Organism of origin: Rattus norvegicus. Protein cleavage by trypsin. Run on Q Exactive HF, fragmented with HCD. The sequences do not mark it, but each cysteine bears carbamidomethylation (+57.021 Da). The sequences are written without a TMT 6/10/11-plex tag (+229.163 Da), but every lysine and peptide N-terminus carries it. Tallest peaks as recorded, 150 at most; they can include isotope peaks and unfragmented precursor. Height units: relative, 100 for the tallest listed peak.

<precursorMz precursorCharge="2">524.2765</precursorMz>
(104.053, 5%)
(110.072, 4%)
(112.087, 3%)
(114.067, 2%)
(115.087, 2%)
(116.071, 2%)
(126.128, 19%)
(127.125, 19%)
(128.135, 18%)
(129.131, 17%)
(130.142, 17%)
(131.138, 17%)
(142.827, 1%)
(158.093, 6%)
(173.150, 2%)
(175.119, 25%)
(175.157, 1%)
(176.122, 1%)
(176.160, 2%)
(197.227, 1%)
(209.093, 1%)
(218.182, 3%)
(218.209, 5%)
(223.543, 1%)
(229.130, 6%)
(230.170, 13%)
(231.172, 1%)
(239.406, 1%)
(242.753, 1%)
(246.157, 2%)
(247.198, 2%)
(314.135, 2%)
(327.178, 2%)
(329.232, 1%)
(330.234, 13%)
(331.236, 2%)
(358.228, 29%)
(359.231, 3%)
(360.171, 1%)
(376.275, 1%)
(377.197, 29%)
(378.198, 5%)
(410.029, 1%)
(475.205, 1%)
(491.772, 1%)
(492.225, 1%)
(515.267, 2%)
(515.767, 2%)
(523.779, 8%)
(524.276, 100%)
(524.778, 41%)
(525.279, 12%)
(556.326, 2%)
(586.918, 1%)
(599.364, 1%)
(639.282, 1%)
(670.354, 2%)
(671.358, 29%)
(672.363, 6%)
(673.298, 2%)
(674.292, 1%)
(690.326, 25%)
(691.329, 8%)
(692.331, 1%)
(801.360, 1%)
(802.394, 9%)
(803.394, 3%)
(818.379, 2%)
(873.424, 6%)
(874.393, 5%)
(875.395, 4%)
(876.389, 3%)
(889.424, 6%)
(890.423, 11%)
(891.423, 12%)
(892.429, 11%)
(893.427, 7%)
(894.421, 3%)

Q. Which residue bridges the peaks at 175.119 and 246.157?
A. A gap of 71.038 fits alanine (A), residue mass 71.037.

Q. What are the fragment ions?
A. y1 +R at 175.119, y2 +A at 246.157, y3 +M at 377.197, y4 +D at 492.225, y6 +PT at 690.326, b1 +Q at 358.228, b3 +PT at 556.326, b4 +D at 671.358, b5 +M at 802.394, b6 +A at 873.424, y1-17 at 158.093, y2-17 at 229.130, y3-17 at 360.171, y6-17 at 673.298, a1 at 330.234, precursor-18^2 at 515.267, precursor-17^2 at 515.767, precursor^2 at 524.276, PTD internal at 314.135, immonium M at 104.053, immonium R-17 at 112.087, intact tag at 230.170, reporter at 126.128, reporter at 127.125, reporter at 128.135, reporter at 129.131, reporter at 130.142, reporter at 131.138, y1 isotope at 176.122, intact tag isotope at 231.172, a1 isotope at 331.236, b1 isotope at 359.231, y3 isotope at 378.198, precursor^2 isotope at 524.778, precursor^2 2nd isotope at 525.279, b4 isotope at 672.363, y6 isotope at 691.329, y6 2nd isotope at 692.331, b5 isotope at 803.394

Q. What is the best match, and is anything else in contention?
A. QPTDMAR, strong

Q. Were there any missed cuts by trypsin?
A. Count: 0.